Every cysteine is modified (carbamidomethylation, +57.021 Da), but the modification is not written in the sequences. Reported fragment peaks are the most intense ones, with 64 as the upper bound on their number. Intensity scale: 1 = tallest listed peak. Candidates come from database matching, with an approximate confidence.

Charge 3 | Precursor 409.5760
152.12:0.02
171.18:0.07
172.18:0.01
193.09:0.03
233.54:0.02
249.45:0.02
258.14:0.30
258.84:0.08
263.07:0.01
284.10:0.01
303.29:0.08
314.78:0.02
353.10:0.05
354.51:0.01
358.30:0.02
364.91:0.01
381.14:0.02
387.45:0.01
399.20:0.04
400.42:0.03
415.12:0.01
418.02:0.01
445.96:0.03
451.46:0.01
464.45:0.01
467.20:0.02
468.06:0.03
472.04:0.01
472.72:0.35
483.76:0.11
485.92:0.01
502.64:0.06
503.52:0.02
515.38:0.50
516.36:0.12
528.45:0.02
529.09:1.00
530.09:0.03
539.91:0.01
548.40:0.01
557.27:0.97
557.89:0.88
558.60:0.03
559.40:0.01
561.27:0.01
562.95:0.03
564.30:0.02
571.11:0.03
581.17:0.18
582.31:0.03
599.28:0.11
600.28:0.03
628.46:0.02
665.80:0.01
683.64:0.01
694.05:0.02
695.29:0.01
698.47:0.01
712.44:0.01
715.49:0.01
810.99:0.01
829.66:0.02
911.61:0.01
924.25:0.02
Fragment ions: y9++ 529.09, y10++ 557.27, y4 515.38, y8++ 472.72, y4++ 258.14, y4 M+1 516.36, b6 599.28, y2 303.29, b2 171.18, b4 399.20, b6 M+1 600.28, y2++ 152.12, y5++ 314.78
Putative peptide: LGIDLSIPDRK (confidence 0.99)
Elemental formula: C54H95N15O17
Error: +2.6 ppm
Bond coverage: 7 of 10
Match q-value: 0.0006
Residues the ladder does not order: L5-S6, P8-D9, R10-K11

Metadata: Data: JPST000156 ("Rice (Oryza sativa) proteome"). The biological material was derived from Oryza sativa. The protease used was trypsin. The mass spectrometer used for acquisition was LTQ Orbitrap. Fragment m/z values are accurate only to about 0.5.